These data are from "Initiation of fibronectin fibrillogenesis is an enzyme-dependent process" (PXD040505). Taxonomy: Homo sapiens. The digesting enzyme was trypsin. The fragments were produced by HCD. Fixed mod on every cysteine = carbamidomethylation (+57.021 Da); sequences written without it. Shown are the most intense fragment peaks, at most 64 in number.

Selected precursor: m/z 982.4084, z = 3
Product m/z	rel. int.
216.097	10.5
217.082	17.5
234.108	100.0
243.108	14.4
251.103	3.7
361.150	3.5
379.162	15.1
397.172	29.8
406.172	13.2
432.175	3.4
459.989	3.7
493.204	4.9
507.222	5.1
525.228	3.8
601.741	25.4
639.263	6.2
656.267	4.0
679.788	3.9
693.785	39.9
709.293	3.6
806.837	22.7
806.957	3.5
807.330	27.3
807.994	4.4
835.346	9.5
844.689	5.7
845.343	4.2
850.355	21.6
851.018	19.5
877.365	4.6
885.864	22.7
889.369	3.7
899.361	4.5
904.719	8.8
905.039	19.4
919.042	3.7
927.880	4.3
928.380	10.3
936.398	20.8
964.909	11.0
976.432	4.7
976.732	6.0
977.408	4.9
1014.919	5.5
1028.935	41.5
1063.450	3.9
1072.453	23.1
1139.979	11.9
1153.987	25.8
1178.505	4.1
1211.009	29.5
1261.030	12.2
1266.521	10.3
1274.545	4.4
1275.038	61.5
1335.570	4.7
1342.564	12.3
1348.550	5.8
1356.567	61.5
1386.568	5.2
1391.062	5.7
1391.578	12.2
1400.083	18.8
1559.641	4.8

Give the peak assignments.
y(2)-H2O (216.097) | y(2)-NH3 (217.082) | y(2) (234.108) | NQ internal (243.108) | SY internal (251.103) | y(3)-H2O (379.162) | y(3) (397.172) | YNQ internal (406.172) | QSYN internal (493.204) | y(4)-H2O (507.222) | y(4) (525.228) | b(10)++ (601.741) | y(5) (639.263) | b(12)++ (693.785) | b(14)++ (806.837) | b(15)++ (835.346) | b(16)-NH3++ (877.365) | b(16)++ (885.864) | y(7) (889.369) | b(17)-NH3++ (927.880) | b(17)++ (936.398) | b(18)++ (964.909) | parent-NH3+++ (976.732) | b(19)++ (1028.935) | b(20)-H2O++ (1063.450) | b(20)++ (1072.453) | b(21)++ (1153.987) | b(22)++ (1211.009) | b(23)-NH3++ (1266.521) | b(23)++ (1275.038) | y(24)++ (1335.570) | b(24)++ (1356.567) | b(12) (1386.568) | b(25)-H2O++ (1391.062) | b(25)-NH3++ (1391.578) | b(25)++ (1400.083) | y(14) (1559.641)

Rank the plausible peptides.
* CDNCRRPGGEPSPEGTTGQSYNQYSQ - 99%